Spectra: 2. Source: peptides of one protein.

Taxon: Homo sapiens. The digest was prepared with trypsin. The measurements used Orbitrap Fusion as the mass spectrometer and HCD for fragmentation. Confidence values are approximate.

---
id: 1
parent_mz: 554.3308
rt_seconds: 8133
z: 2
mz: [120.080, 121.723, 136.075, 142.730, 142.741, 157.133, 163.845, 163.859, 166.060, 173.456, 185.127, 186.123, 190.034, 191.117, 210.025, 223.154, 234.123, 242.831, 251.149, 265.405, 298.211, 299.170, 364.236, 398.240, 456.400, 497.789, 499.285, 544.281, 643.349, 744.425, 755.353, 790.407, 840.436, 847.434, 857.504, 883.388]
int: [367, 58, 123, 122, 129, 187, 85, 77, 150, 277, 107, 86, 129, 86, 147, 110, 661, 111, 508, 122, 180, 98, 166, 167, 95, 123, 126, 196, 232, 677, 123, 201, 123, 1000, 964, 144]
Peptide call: LHLGFIEIR[+10.0083]
Certainty: 99%
Interpreted peaks:
120.080: Imm-F
185.127: y(1)
223.154: a(2)
251.149: b(2)
298.211: y(2)
364.236: b(3)
497.789: y(8)^2+
744.425: y(6)
857.504: y(7)

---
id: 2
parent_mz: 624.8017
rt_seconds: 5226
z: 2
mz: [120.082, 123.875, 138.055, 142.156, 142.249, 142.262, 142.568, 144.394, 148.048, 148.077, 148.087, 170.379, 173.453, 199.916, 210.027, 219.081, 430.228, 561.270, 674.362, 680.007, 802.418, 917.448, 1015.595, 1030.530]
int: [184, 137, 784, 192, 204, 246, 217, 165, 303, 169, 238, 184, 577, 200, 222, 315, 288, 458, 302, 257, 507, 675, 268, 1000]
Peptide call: AM[+15.9949]LDQLMGTSR[+10.0083]
Certainty: 99%
Interpreted peaks:
219.081: b(2)
430.228: y(4)
561.270: y(5)
674.362: y(6)
802.418: y(7)
917.448: y(8)
1030.530: y(9)

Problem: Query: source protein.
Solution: Putative RNA-binding protein Luc7-like 2 (LUC7L2, Q9Y383).

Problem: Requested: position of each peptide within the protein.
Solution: AMLDQLMGTSR (9-19), LHLGFIEIR (214-222).

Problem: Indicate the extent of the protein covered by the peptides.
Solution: Sequence coverage is 5% (20 of 392 residues).